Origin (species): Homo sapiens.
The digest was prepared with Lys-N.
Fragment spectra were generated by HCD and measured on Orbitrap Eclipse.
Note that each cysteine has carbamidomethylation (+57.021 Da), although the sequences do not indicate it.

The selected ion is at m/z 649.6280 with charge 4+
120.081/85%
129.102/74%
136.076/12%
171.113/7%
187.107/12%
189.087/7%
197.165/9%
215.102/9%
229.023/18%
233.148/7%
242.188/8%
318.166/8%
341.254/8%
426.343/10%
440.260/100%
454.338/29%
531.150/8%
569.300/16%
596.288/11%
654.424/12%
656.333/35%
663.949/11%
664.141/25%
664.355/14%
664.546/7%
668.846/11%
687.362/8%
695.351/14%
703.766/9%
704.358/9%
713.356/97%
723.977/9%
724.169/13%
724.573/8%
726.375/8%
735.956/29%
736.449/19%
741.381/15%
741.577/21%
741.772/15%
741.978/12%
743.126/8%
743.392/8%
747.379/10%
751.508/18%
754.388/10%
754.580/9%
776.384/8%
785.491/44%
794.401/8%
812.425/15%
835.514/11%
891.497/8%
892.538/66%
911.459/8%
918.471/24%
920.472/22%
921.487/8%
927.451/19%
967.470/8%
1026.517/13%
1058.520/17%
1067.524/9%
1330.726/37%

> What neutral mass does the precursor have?
2594.483 Da. Working: subtract the proton mass 1.00728 from the m/z, then multiply by 4.

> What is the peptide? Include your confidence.
1. KLVLPSLISSRIYVVDVGSEPRAP (confidence 0.99)

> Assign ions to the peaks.
imm(Y): 136.08
y2: 187.11
int(VD): 215.10
b2: 242.19
b3: 341.25
a4: 426.34
y4: 440.26
b4: 454.34
y5: 569.30
b12^2+: 654.42
y6: 656.33
y7-18: 695.35
y7: 713.36
b13^2+: 735.96
b7: 751.51
b14^2+: 785.49
y8: 812.43
b16^2+: 892.54
y9: 927.45
y10: 1026.52

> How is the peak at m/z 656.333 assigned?
Assignment for m/z 656.333: y6, i.e. the last 6 residues (SEPRAP), charge 1+.

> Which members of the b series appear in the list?
b2, b3, b4, b7, b12, b13, b14 and b16.

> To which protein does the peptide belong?
Methanethiol oxidase (SELENBP1, Q13228), residues 93 to 116.

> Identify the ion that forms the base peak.
The identity of the m/z 440.260 peak is y4: the last 4 residues (PRAP), charge 1+.